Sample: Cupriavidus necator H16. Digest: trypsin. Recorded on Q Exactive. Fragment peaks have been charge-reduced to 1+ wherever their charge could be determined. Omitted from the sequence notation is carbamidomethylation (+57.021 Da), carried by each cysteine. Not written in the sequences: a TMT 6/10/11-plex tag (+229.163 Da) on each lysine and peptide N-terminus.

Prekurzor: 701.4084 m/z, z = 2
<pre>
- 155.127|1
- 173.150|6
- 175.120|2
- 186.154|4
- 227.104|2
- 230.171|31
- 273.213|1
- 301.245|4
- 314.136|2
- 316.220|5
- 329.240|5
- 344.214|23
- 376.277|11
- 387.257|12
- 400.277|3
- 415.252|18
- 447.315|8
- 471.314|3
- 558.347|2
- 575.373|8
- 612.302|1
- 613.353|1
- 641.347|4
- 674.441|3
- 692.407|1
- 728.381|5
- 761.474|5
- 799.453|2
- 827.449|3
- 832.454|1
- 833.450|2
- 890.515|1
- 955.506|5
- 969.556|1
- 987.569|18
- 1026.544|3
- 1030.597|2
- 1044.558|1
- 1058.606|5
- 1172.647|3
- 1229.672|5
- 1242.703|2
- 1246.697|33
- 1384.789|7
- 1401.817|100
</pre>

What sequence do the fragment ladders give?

Converting the precursor at m/z 701.4084 (2+) to neutral mass gives 1400.802 Da.

y series, reading in from the C-terminus, initial value water plus a proton (19.018):
y1 376.277: +357.259 = K(+229.16)
y2 447.315: +71.038 = A
y3 575.373: +128.058 = Q
y4 674.441: +99.068 = V
y5 761.474: +87.033 = S
y6 890.515: +129.041 = E
y7 987.569: +97.054 = P
y8 1058.606: +71.037 = A
Going from the last y ion to the whole peptide (MH+): 343.20 = N with the terminal +229.16

The b-ion series, read from the N-terminus, with a start of 1.007 (one proton):
b1 344.214: +343.207 = N with the terminal +229.16
b2 415.252: +71.038 = A
b4 641.347: +226.095 = a gap consistent with E + P
b5 728.381: +87.034 = S
b6 827.449: +99.068 = V
b7 955.506: +128.057 = Q
b8 1026.544: +71.038 = A
MH+ less water exceeds the last b ion by 357.25, corresponding to K(+229.16)

Spectrum assigned to NAPESVQAK (calc. 1400.803 Da).

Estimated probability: 99%
Fragment matches: {"376.28": "y1", "447.32": "y2", "575.37": "y3", "674.44": "y4", "761.47": "y5", "890.52": "y6", "987.57": "y7", "1058.61": "y8", "344.21": "b1", "415.25": "b2", "641.35": "b4", "728.38": "b5", "827.45": "b6", "955.51": "b7", "1026.54": "b8", "558.35": "y3-NH3", "969.56": "y7-H2O", "316.22": "a1", "387.26": "a2", "613.35": "a4", "799.45": "a6", "692.41": "precursor-H2O²⁺", "1401.82": "precursor", "314.14": "int(PES)", "612.30": "int(PESVQA)", "230.17": "cleaved tag"}